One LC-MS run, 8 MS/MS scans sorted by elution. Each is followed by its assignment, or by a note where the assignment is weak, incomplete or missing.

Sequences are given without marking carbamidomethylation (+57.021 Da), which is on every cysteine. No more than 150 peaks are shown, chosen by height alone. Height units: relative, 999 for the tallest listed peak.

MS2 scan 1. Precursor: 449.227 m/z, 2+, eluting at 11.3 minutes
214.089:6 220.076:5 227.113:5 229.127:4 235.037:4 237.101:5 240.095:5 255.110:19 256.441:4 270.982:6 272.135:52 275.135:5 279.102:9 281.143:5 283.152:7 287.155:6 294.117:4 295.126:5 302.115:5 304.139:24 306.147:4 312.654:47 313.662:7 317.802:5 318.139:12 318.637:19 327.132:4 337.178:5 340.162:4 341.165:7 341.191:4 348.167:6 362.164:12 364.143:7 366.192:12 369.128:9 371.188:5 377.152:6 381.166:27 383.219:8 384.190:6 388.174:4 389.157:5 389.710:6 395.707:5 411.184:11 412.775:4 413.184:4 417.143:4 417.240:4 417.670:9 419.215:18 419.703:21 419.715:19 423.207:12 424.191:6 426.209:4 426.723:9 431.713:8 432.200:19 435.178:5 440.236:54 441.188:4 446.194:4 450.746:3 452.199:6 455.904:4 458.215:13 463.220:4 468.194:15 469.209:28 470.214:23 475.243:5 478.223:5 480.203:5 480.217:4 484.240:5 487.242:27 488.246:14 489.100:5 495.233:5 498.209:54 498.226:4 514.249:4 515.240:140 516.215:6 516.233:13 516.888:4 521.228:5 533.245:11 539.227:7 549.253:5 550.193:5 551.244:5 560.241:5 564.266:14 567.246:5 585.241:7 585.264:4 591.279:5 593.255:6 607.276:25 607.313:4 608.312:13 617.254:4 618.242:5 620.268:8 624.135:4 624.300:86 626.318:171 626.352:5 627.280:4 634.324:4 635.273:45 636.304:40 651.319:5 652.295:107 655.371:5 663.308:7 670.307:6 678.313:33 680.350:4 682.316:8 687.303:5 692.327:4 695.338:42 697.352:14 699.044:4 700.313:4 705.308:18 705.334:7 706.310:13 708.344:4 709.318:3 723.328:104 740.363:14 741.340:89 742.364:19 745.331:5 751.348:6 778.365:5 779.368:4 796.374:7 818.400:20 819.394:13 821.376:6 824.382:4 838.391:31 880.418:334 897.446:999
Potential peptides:
1) RDWGHAR (firm)
PTMs: none
Theoretical neutral mass: 896.4365 Da
Backbone bonds with an ion: 6 of 6
Observed mass: 896.439 Da
Matched peaks:
| m/z | ion |
|---|---|
| 383.219 | y3 |
| 440.236 | y4 |
| 626.318 | y5 |
| 313.662 | y5²⁺ |
| 741.340 | y6 |
| 272.135 | b2 |
| 458.215 | b3 |
| 515.240 | b4 |
| 652.295 | b5 |
| 723.328 | b6 |
| 362.164 | b6²⁺ |
| 229.127 | y2-NH3 |
| 366.192 | y3-NH3 |
| 423.207 | y4-NH3 |
| 255.110 | b2-NH3 |
| 441.188 | b3-NH3 |
| 498.209 | b4-NH3 |
| 635.273 | b5-NH3 |
| 318.139 | b5-NH3²⁺ |
| 705.308 | b6-H2O |
| 487.242 | a4 |
| 624.300 | a5 |
| 695.338 | a6 |
| 897.446 | parent |
| 381.166 | internal WGH |
| 488.246 | a4+i |
| 706.310 | b6-H2O+i |

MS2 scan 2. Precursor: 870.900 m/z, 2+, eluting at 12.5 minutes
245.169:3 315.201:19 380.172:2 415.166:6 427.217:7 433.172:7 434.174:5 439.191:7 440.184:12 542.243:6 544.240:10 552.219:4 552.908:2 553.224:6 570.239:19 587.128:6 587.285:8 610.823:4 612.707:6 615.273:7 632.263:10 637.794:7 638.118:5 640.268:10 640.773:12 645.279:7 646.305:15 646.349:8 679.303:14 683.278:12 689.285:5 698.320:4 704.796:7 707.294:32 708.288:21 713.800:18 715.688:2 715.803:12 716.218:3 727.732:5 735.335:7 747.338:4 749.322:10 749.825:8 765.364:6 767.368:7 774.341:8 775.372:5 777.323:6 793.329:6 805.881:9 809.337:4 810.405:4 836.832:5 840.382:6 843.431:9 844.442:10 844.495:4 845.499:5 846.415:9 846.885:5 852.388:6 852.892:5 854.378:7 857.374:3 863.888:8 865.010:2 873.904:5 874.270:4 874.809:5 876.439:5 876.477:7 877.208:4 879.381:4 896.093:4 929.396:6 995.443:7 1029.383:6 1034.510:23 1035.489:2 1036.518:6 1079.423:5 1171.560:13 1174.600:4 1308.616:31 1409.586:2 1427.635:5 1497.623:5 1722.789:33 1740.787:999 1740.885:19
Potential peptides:
1) MATEHHGTTETTEAPK (good)
PTMs: none
Theoretical neutral mass: 1739.7785 Da
Backbone bonds with an ion: 8 of 15
Observed mass: 1739.785 Da
Matched peaks:
| m/z | ion |
|---|---|
| 315.201 | y3 |
| 646.349 | y6 |
| 775.372 | y7 |
| 876.439 | y8 |
| 1034.510 | y10 |
| 1171.560 | y11 |
| 1308.616 | y12 |
| 433.172 | b4 |
| 570.239 | b5 |
| 707.294 | b6 |
| 713.800 | b13²⁺ |
| 1497.623 | b14 |
| 749.322 | b14²⁺ |
| 427.217 | y4-NH3 |
| 646.305 | y12-NH3²⁺ |
| 415.166 | b4-H2O |
| 552.219 | b5-H2O |
| 689.285 | b6-H2O |
| 640.268 | b12-H2O²⁺ |
| 704.796 | b13-H2O²⁺ |
| 542.243 | a5 |
| 679.303 | a6 |
| 1740.787 | parent |
| 640.773 | b12-H2O²⁺+i |
| 749.825 | b14²⁺+i |

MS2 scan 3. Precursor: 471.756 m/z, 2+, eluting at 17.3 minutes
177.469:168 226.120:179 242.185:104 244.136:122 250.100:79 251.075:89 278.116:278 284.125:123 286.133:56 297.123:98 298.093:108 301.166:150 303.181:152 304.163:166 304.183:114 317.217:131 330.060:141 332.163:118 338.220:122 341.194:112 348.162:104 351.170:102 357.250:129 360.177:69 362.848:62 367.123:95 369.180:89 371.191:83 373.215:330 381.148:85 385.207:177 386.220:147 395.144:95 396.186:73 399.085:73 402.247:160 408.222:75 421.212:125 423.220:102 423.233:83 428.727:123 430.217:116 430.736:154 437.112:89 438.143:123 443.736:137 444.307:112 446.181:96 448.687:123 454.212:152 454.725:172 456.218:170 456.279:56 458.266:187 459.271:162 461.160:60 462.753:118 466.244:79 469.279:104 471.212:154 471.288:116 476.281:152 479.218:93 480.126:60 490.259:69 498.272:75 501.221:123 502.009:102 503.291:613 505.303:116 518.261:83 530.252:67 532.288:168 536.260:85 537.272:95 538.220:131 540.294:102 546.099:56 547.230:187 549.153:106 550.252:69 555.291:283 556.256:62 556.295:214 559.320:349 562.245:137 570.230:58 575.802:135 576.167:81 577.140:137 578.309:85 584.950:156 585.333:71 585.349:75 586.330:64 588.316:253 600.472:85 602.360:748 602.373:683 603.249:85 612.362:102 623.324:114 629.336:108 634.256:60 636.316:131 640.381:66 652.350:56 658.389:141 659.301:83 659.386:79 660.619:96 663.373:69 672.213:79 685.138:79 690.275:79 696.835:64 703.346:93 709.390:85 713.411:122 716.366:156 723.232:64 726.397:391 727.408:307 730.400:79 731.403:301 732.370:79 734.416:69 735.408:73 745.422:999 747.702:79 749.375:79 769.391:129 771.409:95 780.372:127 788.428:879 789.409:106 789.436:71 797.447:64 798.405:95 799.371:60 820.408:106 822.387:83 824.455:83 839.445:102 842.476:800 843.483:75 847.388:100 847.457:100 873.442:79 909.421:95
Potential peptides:
1) GPGEVTVQR (firm)
PTMs: none
Theoretical neutral mass: 941.4930 Da
Backbone bonds with an ion: 6 of 8
Observed mass: 941.497 Da
Matched peaks:
| m/z | ion |
|---|---|
| 303.181 | y2 |
| 402.247 | y3 |
| 503.291 | y4 |
| 602.360 | y5 |
| 731.403 | y6 |
| 788.428 | y7 |
| 585.333 | y5-NH3 |
| 771.409 | y7-NH3 |
| 462.753 | parent-H2O²⁺ |
| 789.436 | y7+i |

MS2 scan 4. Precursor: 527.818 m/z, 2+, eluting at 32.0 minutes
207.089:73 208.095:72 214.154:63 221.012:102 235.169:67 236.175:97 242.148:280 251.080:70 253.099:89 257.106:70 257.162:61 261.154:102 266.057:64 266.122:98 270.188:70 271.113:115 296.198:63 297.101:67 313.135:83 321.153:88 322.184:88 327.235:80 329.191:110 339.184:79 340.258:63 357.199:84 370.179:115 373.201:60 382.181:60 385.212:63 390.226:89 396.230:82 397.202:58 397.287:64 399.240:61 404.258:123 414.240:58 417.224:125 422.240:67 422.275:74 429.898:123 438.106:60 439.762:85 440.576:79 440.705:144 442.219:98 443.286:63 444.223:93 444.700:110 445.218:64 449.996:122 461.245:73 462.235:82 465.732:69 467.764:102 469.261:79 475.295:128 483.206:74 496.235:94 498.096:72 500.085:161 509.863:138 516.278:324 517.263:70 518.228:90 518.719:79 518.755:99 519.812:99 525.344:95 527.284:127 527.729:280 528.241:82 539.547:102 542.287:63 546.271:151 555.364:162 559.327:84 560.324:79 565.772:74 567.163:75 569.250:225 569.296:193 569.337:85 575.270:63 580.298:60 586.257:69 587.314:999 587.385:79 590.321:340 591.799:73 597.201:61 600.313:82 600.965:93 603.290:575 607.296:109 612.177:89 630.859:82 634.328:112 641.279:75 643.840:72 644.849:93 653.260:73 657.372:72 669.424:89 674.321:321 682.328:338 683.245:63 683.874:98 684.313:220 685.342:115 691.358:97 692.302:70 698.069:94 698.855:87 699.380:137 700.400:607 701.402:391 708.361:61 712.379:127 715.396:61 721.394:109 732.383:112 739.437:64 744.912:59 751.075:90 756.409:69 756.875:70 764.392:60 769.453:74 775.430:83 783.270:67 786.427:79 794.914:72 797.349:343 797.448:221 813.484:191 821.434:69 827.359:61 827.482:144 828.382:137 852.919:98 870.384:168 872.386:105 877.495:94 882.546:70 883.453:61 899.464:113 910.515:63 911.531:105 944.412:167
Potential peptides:
1) GALLIAPTGGGK (good)
PTMs: none
Theoretical neutral mass: 1053.6182 Da
Backbone bonds with an ion: 5 of 11
Observed mass: 1053.621 Da
Matched peaks:
| m/z | ion |
|---|---|
| 261.154 | y3 |
| 516.278 | y6 |
| 587.314 | y7 |
| 700.400 | y8 |
| 813.484 | y9 |
| 242.148 | b3 |
| 569.296 | y7-H2O |
| 214.154 | a3 |
| 701.402 | y8+i |

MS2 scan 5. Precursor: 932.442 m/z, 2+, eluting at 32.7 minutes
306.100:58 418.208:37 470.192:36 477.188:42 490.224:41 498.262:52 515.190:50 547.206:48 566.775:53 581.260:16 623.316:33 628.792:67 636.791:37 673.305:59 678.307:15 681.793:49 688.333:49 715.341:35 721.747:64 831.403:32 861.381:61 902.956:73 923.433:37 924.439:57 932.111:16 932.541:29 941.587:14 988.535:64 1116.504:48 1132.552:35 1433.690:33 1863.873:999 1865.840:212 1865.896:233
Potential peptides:
1) EETATSLEATLHYGGER (good)
PTMs: none
Theoretical neutral mass: 1862.8646 Da
Backbone bonds with an ion: 7 of 16
Observed mass: 1862.869 Da
Matched peaks:
| m/z | ion |
|---|---|
| 418.208 | y4 |
| 581.260 | y5 |
| 831.403 | y7 |
| 1132.552 | y10 |
| 566.775 | y10²⁺ |
| 623.316 | y11²⁺ |
| 1433.690 | y13 |
| 861.381 | b8 |
| 923.433 | parent-H2O²⁺ |
| 1863.873 | parent |

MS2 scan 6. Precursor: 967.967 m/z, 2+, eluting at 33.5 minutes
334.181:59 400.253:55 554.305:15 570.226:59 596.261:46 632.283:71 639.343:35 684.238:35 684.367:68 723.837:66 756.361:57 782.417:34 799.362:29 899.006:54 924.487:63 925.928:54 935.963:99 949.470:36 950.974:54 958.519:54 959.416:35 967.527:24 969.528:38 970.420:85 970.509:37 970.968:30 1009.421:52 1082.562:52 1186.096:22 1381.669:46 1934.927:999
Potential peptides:
1) SAFALM[Oxidation]DTASYKDIETR (tentative)
Observed mass: 1933.919 Da
Matched peaks:
| m/z | ion |
|---|---|
| 924.487 | y7 |
| 1082.562 | y9 |
| 935.963 | parent-CH4SO²⁺ |
| 1934.927 | parent |

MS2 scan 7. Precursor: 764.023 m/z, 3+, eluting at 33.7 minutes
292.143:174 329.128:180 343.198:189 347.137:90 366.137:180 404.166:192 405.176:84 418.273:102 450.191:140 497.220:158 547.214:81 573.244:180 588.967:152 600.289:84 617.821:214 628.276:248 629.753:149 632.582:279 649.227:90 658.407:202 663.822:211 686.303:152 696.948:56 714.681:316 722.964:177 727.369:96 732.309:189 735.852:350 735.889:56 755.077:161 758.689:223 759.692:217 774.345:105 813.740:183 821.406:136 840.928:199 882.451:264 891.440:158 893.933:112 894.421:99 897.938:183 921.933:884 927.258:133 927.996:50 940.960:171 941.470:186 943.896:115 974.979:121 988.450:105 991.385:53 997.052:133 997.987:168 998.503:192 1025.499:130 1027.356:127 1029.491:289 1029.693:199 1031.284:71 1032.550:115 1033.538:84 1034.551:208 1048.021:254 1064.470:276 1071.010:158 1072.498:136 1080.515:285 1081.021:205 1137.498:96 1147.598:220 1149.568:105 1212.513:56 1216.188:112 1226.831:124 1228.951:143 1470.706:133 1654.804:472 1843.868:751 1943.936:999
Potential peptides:
1) MTNTGMLAGEHDPQEM[Oxidation]IASLK (good)
PTMs: oxidation on M16
Theoretical neutral mass: 2289.0439 Da
Backbone bonds with an ion: 8 of 20
Observed mass: 2289.047 Da
Matched peaks:
| m/z | ion |
|---|---|
| 418.273 | y4 |
| 1032.550 | y9 |
| 1470.706 | y13 |
| 735.852 | y13²⁺ |
| 1654.804 | y15 |
| 921.933 | y17²⁺ |
| 1943.936 | y18 |
| 1029.491 | y19²⁺ |
| 347.137 | b3 |
| 629.753 | b12²⁺ |
| 1072.498 | b20²⁺ |
| 1071.010 | y20-H2O²⁺ |
| 329.128 | b3-H2O |
| 732.309 | b7-NH3 |

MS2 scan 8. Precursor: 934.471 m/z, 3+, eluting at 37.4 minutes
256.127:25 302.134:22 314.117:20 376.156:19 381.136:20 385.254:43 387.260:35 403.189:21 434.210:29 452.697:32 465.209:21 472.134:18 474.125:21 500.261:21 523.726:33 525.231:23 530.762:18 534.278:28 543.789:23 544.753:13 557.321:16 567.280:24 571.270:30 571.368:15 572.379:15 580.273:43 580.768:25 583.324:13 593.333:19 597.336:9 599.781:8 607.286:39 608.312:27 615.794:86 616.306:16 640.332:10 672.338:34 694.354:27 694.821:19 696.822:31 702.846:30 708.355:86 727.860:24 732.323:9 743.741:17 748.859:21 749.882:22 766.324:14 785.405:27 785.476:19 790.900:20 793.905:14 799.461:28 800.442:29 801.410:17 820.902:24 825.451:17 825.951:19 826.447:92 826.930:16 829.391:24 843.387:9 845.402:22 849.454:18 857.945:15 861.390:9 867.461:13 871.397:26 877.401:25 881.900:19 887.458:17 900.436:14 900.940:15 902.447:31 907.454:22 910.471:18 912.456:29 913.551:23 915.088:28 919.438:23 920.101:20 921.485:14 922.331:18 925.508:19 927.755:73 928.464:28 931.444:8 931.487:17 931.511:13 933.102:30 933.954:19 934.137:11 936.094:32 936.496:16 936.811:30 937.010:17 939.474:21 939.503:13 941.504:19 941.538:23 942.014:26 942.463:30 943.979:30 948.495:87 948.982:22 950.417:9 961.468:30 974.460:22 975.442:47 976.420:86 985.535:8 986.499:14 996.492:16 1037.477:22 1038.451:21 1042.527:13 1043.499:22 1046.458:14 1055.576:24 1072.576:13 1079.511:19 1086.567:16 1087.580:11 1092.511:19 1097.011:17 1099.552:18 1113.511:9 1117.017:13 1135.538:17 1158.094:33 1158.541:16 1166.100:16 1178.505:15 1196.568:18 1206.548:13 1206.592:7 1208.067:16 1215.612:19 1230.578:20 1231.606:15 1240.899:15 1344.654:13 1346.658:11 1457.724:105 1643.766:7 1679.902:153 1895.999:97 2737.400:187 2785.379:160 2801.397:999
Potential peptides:
1) IADRM[Oxidation]EENLAALATAETWDNGKPIR (good)
PTMs: oxidation on M5
Theoretical neutral mass: 2800.3814 Da
Backbone bonds with an ion: 9 of 24
Observed mass: 2800.391 Da
Matched peaks:
| m/z | ion |
|---|---|
| 385.254 | y3 |
| 1086.567 | y9 |
| 543.789 | y9²⁺ |
| 1215.612 | y10 |
| 608.312 | y10²⁺ |
| 694.354 | y12²⁺ |
| 1344.654 | y24²⁺ |
| 544.753 | b9²⁺ |
| 580.273 | b10²⁺ |
| 1230.578 | b11 |
| 615.794 | b11²⁺ |
| 672.338 | b12²⁺ |
| 793.905 | b15²⁺ |
| 571.270 | b10-H2O²⁺ |
| 607.286 | b11-NH3²⁺ |
| 900.436 | b17-NH3²⁺ |
| 928.464 | parent-H2O³⁺ |
| 2801.397 | parent |
| 900.940 | b17-NH3²⁺+i |
| 1087.580 | y9+i |

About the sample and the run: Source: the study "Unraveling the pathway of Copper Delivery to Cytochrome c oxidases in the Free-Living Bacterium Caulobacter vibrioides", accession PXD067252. The sample comes from Caulobacter vibrioides NA1000. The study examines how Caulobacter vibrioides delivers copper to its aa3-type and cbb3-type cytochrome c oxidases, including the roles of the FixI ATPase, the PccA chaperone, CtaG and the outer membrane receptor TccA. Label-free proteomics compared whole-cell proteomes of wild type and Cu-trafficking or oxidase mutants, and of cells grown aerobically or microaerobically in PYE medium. Conditions of this sample: strain: NA1000; material: whole cells. Proteins were digested with trypsin. Source instrument: timsTOF Pro.